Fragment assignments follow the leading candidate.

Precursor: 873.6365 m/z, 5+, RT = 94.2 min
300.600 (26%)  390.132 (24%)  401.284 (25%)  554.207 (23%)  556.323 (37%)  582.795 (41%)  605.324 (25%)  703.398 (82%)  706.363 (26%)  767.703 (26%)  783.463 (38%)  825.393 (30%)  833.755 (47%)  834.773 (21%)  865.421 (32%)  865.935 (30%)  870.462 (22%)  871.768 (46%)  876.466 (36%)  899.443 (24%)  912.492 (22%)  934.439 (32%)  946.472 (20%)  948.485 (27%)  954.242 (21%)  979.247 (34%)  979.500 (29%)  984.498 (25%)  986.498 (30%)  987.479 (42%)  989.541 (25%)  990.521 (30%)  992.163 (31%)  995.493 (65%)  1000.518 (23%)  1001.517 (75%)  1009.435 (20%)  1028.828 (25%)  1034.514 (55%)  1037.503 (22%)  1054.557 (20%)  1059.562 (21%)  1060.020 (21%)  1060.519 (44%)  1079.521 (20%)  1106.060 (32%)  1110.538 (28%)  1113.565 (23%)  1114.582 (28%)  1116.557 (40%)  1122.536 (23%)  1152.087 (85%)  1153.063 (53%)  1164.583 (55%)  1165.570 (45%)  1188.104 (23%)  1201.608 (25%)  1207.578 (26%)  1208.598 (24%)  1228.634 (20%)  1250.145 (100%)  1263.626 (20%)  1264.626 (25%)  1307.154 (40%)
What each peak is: 401.28 (y3) | 783.46 (y7) | 1228.63 (y11) | 995.49 (y17^2) | 1060.02 (y18^2) | 1116.56 (y19^2) | 1152.09 (y20^2) | 1201.61 (y21^2) | 1250.15 (y22^2) | 833.76 (y22^3) | 1307.15 (y23^2) | 871.77 (y23^3) | 948.49 (y25^3) | 1034.51 (y27^3) | 556.32 (b4) | 703.40 (b5) | 1001.52 (b8) | 1164.58 (b9) | 582.80 (b9^2) | 1188.10 (b20^2) | 1165.57 (b29^3) | 1264.63 (b32^3) | 986.50 (y17-H2O^2) | 870.46 (b7-NH3) | 984.50 (b8-NH3) | 1114.58 (b19-H2O^2) | 390.13 (internal EEM) | 1060.52 (y18^2 M+1)
Likeliest peptide: KQLWFPSNYVEEMVNPVALEPEREHLDENSPLGDLLR, probability 0.99
Modified residues: none | Formula: C195H299N51O61S | Monoisotopic mass: 4363.1583 Da | Precursor error: -2.8 ppm | From protein: 1-phosphatidylinositol 4,5-bisphosphate phosphodiesterase gamma-1 (PLCG1, P19174) | Protein positions: 837-873 | Neutral mass: 4363.146 Da | Residues the ladder does not order: K1-W4, P6-N8, M13-V14, P21-L26, D27-N29, P31-L32, G33-D34, L35-R37

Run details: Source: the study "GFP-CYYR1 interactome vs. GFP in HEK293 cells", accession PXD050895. The biological source of the sample is Homo sapiens. Sample conditions: strain: HEK293; material: cell lysate; extract: GFP-Trap affinity pull-down. Digestion protease: trypsin. MS instrument: Q Exactive HF-X | fragmentation: HCD.